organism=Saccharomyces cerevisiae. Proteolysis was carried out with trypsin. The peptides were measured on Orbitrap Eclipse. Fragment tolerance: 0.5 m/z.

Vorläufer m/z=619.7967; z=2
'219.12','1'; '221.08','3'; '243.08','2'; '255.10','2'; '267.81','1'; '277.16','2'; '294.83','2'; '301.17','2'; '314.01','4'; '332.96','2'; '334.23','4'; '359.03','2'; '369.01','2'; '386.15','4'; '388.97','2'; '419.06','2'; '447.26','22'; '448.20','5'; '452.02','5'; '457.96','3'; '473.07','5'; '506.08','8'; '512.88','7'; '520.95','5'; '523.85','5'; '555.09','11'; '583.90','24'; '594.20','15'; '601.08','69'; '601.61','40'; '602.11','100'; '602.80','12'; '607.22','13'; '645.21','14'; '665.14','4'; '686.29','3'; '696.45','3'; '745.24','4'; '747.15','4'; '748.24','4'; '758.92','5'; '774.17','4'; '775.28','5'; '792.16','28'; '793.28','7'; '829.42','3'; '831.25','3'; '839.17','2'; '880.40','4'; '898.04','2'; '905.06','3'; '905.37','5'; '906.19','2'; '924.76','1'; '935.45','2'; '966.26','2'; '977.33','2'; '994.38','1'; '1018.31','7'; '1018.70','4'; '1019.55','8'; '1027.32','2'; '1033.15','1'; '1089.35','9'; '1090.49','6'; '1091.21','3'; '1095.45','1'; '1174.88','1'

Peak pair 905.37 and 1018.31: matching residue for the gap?
The peaks are 112.94 apart, matching leucine or isoleucine (L/I) with residue mass 113.08.

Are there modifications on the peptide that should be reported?
Modifications to report: none.

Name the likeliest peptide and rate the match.
GDWTNAFLLAM (prob. 99%)

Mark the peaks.
y2 +AM 221.08 | y3 +L 334.23 | y4 +L 447.26 | y5 +F 594.20 | y6 +A 665.14 | y8 +TN 880.40 | b3 +GDW 359.03 | b6 +TNA 645.21 | b7 +F 792.16 | b8 +L 905.37 | b9 +L 1018.31 | b10 +A 1089.35 | b7-18 774.17 | b7-17 775.28 | y4 isotope 448.20 | b7 isotope 793.28 | b8 isotope 906.19 | b10 isotope 1090.49